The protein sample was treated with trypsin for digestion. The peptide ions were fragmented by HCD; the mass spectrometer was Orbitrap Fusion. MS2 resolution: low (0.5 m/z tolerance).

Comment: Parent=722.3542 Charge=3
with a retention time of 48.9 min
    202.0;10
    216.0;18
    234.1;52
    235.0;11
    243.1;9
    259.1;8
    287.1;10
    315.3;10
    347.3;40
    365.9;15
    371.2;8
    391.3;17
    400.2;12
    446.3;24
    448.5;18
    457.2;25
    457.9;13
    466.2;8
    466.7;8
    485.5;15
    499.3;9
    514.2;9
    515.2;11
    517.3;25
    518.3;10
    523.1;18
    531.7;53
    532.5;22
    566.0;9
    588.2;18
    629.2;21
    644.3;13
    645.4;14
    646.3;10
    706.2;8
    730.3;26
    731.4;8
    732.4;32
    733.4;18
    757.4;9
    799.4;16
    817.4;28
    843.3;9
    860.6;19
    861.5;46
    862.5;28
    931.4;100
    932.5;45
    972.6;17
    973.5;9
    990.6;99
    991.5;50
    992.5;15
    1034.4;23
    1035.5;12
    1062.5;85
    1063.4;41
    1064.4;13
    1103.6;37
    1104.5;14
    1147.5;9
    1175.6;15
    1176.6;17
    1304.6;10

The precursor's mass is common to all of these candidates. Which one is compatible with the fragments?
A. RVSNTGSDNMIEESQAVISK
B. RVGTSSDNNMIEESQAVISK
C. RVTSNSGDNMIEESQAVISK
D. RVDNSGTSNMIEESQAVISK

The answer is D. Ion types: b and y; matched: 20 for A, 19 for B, 19 for C and 27 for D.

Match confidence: secure, 99%
What each peak is:
| m/z | ion |
|---|---|
| 234.1 | y2 |
| 243.1 | b4^2 |
| 315.3 | b6^2 |
| 347.3 | y3 |
| 365.9 | b7^2 |
| 371.2 | b3 |
| 446.3 | y4 |
| 466.2 | b9^2 |
| 517.3 | y5 |
| 518.3 | y5 13C |
| 531.7 | b10^2 |
| 588.2 | b11^2 |
| 629.2 | b6 |
| 645.4 | y6 |
| 730.3 | b7 |
| 731.4 | b7 13C |
| 732.4 | y7 |
| 733.4 | y7 13C |
| 799.4 | b8-18 |
| 817.4 | b8 |
| 860.6 | b16^2 |
| 861.5 | y8 |
| 862.5 | y8 13C |
| 931.4 | b9 |
| 932.5 | b9 13C |
| 990.6 | y9 |
| 991.5 | y9 13C |
| 1062.5 | b10 |
| 1063.4 | b10 13C |
| 1103.6 | y10 |
| 1104.5 | y10 13C |
| 1175.6 | b11 |
| 1304.6 | b12 |